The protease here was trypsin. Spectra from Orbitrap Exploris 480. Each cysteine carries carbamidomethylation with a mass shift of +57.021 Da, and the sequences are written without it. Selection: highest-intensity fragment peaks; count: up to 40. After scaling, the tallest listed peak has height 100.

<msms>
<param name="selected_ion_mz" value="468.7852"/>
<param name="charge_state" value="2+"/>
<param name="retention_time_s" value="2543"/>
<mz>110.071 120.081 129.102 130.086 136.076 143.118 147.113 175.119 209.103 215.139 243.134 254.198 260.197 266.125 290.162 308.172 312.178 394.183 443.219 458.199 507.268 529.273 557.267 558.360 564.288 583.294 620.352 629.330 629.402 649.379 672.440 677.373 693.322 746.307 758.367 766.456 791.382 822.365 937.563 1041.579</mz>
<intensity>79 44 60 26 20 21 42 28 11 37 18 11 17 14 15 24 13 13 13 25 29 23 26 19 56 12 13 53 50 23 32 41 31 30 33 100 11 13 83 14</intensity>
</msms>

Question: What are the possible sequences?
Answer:
  GLHAGQIIK	99%

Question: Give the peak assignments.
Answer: H immonium = 110.07, y1-H2O = 129.10, y1-NH3 = 130.09, a2 = 143.12, y1 = 147.11, y2 = 260.20, HAG internal = 266.13, b3-H2O = 290.16, b3 = 308.17, HAGQ internal = 394.18, y5 = 558.36, b6 = 564.29, y6 = 629.40, a7 = 649.38, b7 = 677.37, y7 = 766.46
Further peaks fit a co-eluting peptide: REDGVVGMDMHR, 3+, precursor 467.88. Ions: y1 = 175.12, y2 = 312.18, y3 = 443.22, b4 = 458.20, b5 = 557.27, y6 = 746.31